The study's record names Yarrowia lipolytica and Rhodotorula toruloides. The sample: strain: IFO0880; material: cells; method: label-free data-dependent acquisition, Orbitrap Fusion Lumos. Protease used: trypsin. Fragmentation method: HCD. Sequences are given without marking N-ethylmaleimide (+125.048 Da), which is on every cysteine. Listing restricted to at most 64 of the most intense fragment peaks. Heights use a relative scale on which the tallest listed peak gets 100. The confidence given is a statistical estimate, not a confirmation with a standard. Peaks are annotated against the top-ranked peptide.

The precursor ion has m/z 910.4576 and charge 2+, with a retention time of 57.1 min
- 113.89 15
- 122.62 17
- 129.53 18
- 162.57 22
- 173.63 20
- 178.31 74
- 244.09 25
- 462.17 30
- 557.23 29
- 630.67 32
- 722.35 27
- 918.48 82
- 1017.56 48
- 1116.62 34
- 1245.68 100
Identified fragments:
y(9)	918.48
y(10)	1017.56
y(11)	1116.62
y(12)	1245.68
b(4)	462.17
internal QD	244.09
Interpretation: SMQDIEVVSTSQGPTIK
How sure: probable
Not ruled out: none
Monoisotopic mass: 1818.9033 Da
Share of listed intensity explained: 56%
Measured neutral mass: 1818.901 Da
Order not shown by the fragments: S1-D4, S9-K17